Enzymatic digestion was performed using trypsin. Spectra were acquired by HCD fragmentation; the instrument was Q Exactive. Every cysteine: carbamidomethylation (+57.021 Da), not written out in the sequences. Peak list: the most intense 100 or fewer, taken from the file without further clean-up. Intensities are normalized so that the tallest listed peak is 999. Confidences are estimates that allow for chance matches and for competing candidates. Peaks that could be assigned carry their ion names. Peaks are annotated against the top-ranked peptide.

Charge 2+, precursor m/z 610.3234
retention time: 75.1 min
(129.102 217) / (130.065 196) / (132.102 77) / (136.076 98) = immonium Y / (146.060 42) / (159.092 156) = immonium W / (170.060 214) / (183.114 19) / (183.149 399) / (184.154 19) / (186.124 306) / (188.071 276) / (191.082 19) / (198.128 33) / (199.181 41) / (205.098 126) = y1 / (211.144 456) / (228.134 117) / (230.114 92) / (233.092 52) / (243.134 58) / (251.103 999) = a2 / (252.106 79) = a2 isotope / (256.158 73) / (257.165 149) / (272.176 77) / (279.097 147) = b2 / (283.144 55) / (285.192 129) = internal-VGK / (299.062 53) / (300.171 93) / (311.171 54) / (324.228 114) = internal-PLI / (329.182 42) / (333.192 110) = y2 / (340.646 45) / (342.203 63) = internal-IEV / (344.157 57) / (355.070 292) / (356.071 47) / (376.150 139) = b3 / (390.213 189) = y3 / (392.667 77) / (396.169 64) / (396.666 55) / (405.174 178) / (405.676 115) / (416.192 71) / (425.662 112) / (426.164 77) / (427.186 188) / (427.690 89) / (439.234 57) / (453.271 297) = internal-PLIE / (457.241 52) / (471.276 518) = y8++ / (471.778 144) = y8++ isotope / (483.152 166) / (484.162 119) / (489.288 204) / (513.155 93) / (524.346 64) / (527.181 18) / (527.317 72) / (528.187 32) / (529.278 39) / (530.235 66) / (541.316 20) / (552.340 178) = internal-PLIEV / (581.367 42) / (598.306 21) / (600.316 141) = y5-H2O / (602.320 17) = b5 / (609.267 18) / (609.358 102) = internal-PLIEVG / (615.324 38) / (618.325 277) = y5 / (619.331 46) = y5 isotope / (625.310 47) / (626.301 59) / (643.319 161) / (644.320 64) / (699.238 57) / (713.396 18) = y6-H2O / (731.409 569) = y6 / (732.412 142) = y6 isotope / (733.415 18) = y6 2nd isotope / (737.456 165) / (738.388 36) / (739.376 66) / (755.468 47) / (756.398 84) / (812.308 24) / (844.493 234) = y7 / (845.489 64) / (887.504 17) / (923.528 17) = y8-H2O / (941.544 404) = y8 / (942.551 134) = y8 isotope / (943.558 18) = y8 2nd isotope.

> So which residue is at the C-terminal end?
Tryptophan, W.

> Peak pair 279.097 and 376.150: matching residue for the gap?
The difference is 97.053, which corresponds to proline (P), residue mass 97.053.

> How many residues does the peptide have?
Residues: 10.

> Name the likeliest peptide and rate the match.
DYPLIEVGKW
Confidence in the match: firm, 99%

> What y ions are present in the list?
y1, y2, y3, y5, y6, y7 and y8.